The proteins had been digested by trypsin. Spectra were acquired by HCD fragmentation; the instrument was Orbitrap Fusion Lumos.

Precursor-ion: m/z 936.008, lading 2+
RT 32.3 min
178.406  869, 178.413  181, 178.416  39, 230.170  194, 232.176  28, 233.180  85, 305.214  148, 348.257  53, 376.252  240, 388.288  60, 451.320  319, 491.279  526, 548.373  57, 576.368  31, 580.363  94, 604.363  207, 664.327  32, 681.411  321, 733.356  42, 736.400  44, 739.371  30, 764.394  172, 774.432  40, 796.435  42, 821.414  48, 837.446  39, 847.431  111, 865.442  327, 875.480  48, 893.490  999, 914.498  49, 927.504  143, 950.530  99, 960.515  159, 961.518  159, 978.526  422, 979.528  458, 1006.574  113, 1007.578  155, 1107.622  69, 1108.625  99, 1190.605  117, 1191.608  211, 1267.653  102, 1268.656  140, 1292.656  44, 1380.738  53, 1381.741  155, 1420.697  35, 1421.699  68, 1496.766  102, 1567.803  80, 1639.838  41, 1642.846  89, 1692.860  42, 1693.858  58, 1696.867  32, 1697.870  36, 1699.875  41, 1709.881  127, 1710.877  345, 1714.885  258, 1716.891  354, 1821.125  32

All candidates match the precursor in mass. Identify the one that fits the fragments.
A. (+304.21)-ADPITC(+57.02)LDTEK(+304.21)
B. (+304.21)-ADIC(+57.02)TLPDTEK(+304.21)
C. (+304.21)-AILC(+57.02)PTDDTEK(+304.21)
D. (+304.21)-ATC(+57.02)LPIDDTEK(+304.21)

(+304.21)-ADIC(+57.02)TLPDTEK(+304.21), choice B. Matches (b and y ions) = 9 for A, 17 for B, 7 for C and 7 for D.

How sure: 0.99
Fragment ions: y5 (893.490), b2 (491.279), b6 isotope (979.528), b6 (978.526), b5 (865.442), y3 (681.411), y1 (451.320), b1 (376.252), b3 (604.363), b4 (764.394), b6-H2O isotope (961.518), b6-H2O (960.515), intact tag (305.214), y8 isotope (1268.656), b8 (1190.605), y6 (1006.574), b5-H2O (847.431), y8 (1267.653), a6 (950.530), y2 (580.363), y7 (1107.622), a1 (348.257), y9 (1380.738), y5-H2O (875.480), a4 (736.400), y4 (796.435), a5 (837.446), b10 (1420.697), a3 (576.368)